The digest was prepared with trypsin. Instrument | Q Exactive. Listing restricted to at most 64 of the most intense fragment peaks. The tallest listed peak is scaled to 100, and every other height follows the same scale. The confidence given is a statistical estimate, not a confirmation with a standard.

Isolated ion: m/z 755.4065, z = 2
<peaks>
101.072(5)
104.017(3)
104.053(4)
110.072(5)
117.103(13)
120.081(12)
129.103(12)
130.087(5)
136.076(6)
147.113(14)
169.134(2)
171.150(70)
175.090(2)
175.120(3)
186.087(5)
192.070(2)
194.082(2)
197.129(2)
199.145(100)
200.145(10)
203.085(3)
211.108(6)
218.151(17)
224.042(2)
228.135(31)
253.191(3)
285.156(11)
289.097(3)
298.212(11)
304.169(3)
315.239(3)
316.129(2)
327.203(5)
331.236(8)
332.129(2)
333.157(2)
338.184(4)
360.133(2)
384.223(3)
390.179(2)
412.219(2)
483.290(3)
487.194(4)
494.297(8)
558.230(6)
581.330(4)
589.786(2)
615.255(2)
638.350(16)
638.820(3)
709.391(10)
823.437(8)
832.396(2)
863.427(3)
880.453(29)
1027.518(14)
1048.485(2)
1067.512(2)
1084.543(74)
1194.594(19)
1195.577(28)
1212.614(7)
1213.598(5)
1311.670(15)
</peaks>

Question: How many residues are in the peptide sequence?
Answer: The peptide has 15 residues.

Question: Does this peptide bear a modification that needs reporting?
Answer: No.

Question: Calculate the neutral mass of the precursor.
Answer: 1508.798 Da, from (m/z − 1.00728) × 2.

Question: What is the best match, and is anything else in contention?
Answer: VVVQGFGNAGSYLAK [near certain]

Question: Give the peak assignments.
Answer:
147.113,y1
218.151,y2
331.236,y3
494.297,y4
581.330,y5
638.350,y6
709.391,y7
823.437,y8
412.219,y8²⁺
880.453,y9
1027.518,y10
1084.543,y11
1212.614,y12
1311.670,y13
199.145,b2
298.212,b3
483.290,b5
129.103,y1-H2O
130.087,y1-NH3
863.427,y9-NH3
1067.512,y11-NH3
1194.594,y12-H2O
1195.577,y12-NH3
171.150,a2
186.087,int(QG)
228.135,int(VQ)
285.156,int(VQG)
327.203,int(VVQ)
333.157,int(QGF)
384.223,int(VVQG)
390.179,int(QGFG)
101.072,immonium Q
120.081,immonium F
136.076,immonium Y

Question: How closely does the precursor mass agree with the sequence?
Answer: Calc. m/z 755.4066, error -0.2 ppm.